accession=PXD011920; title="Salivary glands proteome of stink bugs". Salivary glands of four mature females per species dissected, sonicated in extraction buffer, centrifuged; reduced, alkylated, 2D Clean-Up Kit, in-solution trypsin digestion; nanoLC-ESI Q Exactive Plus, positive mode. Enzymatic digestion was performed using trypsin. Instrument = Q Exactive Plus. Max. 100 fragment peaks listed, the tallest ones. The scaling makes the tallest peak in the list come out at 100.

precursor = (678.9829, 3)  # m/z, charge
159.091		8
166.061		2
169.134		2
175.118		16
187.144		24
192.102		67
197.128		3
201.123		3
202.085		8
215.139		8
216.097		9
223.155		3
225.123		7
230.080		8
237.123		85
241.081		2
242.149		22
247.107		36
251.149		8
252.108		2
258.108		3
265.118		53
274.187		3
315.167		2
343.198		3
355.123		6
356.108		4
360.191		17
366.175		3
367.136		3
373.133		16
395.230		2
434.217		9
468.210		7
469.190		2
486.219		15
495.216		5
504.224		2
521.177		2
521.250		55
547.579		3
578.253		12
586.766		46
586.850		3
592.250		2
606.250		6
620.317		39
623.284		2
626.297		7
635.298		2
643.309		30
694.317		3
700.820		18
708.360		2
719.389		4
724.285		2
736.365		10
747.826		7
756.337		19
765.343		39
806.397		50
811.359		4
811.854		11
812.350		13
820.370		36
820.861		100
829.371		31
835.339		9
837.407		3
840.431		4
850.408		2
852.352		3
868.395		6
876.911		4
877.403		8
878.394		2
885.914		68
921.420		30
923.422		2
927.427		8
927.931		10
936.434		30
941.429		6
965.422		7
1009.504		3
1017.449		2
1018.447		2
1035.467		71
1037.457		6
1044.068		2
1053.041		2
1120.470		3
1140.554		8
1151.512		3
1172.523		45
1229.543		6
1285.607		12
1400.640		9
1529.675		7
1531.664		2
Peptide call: YTIQEDIHNDWVSC[+57.0215]VR (confidence 99%)
Chemical formula: C88H131N25O29S | Calculated monoisotopic mass: 2033.9265 Da | Precursor error: +0.2 ppm | Share of listed intensity explained: 80% | Backbone bonds with an ion: 15 of 15
Peaks accounted for:
m/z 159.091: W immonium
m/z 175.118: y1
m/z 187.144: internal TI-CO
m/z 197.128: internal TI-H2O
m/z 215.139: internal TI
m/z 223.155: internal IH-CO
m/z 237.123: a2
m/z 242.149: internal IQ
m/z 247.107: b2-H2O
m/z 251.149: internal IH
m/z 252.108: internal HN
m/z 258.108: internal QE
m/z 265.118: b2
m/z 274.187: y2
m/z 343.198: internal TIQ
m/z 355.123: internal QED-H2O
m/z 360.191: b3-H2O
m/z 366.175: internal DIH
m/z 367.136: internal HND
m/z 373.133: internal QED
m/z 434.217: y3
m/z 486.219: internal IQED
m/z 495.216: internal EDIH
m/z 504.224: y4-NH3
m/z 521.250: y4
m/z 578.253: y9-NH3^2
m/z 586.766: y9^2
m/z 620.317: y5
m/z 635.298: b5
m/z 643.309: y10^2
m/z 700.820: y11^2
m/z 756.337: y12-H2O^2
m/z 765.343: y12^2
m/z 806.397: y6
m/z 820.370: y13-H2O^2
m/z 820.861: y13-NH3^2
m/z 829.371: y13^2
m/z 876.911: y14-H2O^2
m/z 877.403: y14-NH3^2
m/z 885.914: y14^2
m/z 921.420: y7
m/z 927.427: y15-H2O^2
m/z 927.931: y15-NH3^2
m/z 936.434: y15^2
m/z 1017.449: y8-H2O
m/z 1018.447: y8-NH3
m/z 1035.467: y8
m/z 1172.523: y9
m/z 1229.543: b10
m/z 1285.607: y10
m/z 1400.640: y11
m/z 1529.675: y12